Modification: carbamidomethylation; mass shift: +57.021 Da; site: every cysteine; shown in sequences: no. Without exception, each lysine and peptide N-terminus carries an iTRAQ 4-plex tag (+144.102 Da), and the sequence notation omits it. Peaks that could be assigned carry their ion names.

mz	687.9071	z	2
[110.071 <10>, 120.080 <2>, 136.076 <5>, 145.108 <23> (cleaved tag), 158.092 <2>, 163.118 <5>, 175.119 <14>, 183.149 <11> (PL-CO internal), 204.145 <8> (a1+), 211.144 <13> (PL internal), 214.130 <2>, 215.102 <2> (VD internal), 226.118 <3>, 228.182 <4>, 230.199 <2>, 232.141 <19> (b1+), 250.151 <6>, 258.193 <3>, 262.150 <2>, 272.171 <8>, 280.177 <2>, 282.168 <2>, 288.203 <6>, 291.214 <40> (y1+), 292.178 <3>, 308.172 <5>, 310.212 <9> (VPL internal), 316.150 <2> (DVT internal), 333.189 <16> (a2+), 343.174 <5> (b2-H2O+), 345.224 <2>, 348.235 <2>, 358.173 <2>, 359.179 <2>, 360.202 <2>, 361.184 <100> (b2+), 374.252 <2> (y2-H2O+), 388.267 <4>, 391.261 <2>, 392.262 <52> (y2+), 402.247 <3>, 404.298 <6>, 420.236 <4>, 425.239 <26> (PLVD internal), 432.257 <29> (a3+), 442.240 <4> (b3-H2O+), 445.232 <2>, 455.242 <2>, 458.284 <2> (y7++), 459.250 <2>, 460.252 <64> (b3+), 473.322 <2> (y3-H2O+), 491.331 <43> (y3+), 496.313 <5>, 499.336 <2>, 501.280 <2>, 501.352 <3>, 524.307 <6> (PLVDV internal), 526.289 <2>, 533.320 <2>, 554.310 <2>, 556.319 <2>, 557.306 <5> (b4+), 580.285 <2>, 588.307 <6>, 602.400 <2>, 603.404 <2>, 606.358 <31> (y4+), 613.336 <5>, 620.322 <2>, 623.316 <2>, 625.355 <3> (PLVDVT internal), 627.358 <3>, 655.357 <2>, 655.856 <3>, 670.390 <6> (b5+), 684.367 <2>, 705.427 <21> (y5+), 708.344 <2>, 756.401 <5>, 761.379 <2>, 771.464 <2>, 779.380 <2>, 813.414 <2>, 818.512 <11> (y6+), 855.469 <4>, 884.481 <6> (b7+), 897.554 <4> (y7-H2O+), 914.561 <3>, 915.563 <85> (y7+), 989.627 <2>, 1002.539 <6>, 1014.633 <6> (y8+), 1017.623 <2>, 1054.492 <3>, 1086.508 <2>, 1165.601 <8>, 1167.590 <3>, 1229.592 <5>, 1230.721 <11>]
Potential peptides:
#1 SEVPLVDVTK (confidence 99%)
Explained intensity: 74% | Source protein: Unconventional myosin-Ib (Myo1b, P46735) | Protein positions: 998-1007 | Neutral mass: 1373.800 Da

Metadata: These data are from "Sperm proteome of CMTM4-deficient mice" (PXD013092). Species: Mus musculus. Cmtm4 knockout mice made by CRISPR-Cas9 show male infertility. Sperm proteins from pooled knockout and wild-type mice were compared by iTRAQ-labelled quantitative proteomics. Sample details: material: sperm; itraq mix: Cmtm4 knockout and wild type. Digest: trypsin. Instrument: Q Exactive.